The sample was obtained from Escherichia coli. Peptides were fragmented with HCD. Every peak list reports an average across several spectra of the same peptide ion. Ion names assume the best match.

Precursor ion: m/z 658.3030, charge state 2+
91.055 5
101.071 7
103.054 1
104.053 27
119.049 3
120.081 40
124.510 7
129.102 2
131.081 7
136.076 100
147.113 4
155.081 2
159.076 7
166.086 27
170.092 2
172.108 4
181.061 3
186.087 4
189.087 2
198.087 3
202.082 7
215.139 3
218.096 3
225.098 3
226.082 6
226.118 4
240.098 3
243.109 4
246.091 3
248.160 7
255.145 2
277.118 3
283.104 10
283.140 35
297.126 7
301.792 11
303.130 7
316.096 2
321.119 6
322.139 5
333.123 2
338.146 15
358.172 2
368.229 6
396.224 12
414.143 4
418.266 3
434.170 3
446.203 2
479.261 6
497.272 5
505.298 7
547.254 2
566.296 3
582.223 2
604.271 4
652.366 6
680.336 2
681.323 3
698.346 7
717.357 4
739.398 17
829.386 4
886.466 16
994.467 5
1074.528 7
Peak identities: imm. M = 104.053 | imm. F = 120.081 | y1-H2O+ = 129.102 | y1+ = 147.113 | a2+ = 198.087 | b2+ = 226.082 | y2+ = 248.160 | b3+ = 283.104 | int SFS = 322.139 | y4+ = 418.266 | y5+ = 505.298 | y6+ = 652.366 | y7+ = 739.398 | y8+ = 886.466
Putative peptide: Q(-17.03)NGM(+15.99)FSFSGLTK
Match probability: 99%
Chemical formula: C58H86N14O19S; Intensity explained: 29%; Bond coverage: 9 of 11; Protein match: Aspartate aminotransferase (aspC, P00509); Protein positions: 344-355